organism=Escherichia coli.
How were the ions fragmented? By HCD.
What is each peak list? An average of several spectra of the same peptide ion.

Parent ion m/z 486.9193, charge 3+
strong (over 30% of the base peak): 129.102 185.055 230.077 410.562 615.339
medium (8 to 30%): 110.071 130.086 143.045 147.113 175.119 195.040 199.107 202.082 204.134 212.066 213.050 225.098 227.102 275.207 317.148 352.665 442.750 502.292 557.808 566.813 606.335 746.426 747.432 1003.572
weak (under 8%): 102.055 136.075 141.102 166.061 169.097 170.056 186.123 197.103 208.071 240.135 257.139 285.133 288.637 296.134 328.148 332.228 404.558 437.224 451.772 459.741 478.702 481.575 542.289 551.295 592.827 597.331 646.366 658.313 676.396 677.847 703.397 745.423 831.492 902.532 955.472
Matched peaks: 147.113 (y1), 332.228 (y2), 703.397 (y5), 831.492 (y6), 902.532 (y7), 451.772 (y7^2), 1003.572 (y8), 502.292 (y8^2), 566.813 (y9^2), 615.339 (y10^2), 410.562 (y10^3), 230.077 (b2), 129.102 (y1-H2O), 130.086 (y1-NH3), 557.808 (y9-H2O^2), 606.335 (y10-H2O^2), 212.066 (b2-H2O), 213.050 (b2-NH3), 202.082 (a2), 199.107 (PE-CO internal), 227.102 (PE internal), 328.148 (PET internal), 102.055 (imm E)
Shortlist: {"DNPETAKEIEK[Carbamidomethyl]K": "30%", "DNPETAKE[Carbamidomethyl]IEKK": "25%", "DNPETAKEIE[Carbamidomethyl]KK": "25%", "DNPETAK[Carbamidomethyl]EIEKK": "15%"}
Source protein: Protein RecA (recA, P0A7G6)
Organism: Escherichia coli